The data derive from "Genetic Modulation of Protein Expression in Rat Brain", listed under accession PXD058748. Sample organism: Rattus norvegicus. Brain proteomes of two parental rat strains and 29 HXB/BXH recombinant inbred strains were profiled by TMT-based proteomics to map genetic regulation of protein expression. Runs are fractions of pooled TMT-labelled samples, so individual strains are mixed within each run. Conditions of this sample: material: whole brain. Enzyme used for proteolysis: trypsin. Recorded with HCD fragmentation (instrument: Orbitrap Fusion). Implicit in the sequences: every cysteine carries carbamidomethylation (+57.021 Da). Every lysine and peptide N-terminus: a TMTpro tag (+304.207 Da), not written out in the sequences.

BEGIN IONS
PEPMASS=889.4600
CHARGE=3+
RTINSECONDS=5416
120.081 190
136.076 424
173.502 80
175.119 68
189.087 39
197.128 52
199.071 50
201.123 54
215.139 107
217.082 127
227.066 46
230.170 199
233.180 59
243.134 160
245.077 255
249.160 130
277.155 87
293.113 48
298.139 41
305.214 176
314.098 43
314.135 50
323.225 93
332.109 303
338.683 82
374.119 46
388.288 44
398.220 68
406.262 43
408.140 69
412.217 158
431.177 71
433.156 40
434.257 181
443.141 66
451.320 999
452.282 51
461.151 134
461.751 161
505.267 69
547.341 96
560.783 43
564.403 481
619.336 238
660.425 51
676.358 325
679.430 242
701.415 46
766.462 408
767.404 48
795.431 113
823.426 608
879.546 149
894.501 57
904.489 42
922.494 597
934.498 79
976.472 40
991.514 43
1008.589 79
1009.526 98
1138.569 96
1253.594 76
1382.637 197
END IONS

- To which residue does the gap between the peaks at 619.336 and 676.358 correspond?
  gap=57.022; residue=glycine (G); residue mass=57.021

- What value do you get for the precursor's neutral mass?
  The expression (m/z − 1.00728) × 3 evaluates to 2665.358 Da.

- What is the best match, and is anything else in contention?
  1. EGQGFVSEDEYLEISDIK (secure)

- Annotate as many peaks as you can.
  y1+ (451.320) | y2+ (564.403) | y3+ (679.430) | y4+ (766.462) | y5+ (879.546) | y6+ (1008.589) | b1+ (434.257) | b3+ (619.336) | b4+ (676.358) | b5+ (823.426) | b6+ (922.494) | b7+ (1009.526) | b8+ (1138.569) | b9+ (1253.594) | b10+ (1382.637) | b6-H2O+ (904.489) | b7-H2O+ (991.514) | a1+ (406.262) | a5+ (795.431) | a6+ (894.501) | internal SE-CO (189.087) | internal SE-H2O (199.071) | internal IS (201.123) | internal LE-CO (215.139) | internal SE (217.082) | internal ED-H2O (227.066) | internal LE (243.134) | internal ED (245.077) | internal YL-CO (249.160) | internal YL (277.155) | internal EY (293.113) | internal SED-H2O (314.098) | internal SED (332.109) | internal EDE (374.119) | internal DEY (408.140) | internal VSED (431.177) | internal SEDE (461.151) | imm F (120.081) | imm Y (136.076) | tag ion (305.214)

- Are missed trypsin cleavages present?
  No site was missed.

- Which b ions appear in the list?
  b1, b3, b4, b5, b6, b7, b8, b9 and b10.